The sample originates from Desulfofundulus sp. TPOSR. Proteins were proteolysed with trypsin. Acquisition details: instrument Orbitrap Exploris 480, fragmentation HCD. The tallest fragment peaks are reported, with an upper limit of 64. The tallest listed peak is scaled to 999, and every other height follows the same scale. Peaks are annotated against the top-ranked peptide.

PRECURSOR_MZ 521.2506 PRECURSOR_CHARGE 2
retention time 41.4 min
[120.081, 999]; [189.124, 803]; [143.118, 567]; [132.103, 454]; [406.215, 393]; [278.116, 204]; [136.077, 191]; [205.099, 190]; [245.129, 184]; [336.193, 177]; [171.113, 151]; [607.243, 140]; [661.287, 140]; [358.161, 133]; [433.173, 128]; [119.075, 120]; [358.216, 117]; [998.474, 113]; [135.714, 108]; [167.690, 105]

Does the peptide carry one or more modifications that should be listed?
No modifications to list.

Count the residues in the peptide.
9 residues.

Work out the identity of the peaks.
{"y1 +I": 132.10, "y2 +G": 189.12, "y3 +F": 336.19, "b2 +YN": 278.12, "b5 +AEE": 607.24, "y2-H2O": 171.11, "int FG": 205.10, "int EEV": 358.16, "imm(F)": 120.08, "imm(Y)": 136.08}

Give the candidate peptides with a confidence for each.
YNAEEVFGI
Conf.: secure, 99%

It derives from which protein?
TatD DNase family protein (SAMN02745219_02732, A0A1M6JY04, Desulfofundulus thermosubterraneus), residues 245 to 253.

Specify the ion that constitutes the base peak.
m/z 120.081 is imm(F): the immonium ion of phenylalanine.

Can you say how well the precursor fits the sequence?
Calculated m/z 521.2480 implies an error of +5.0 ppm.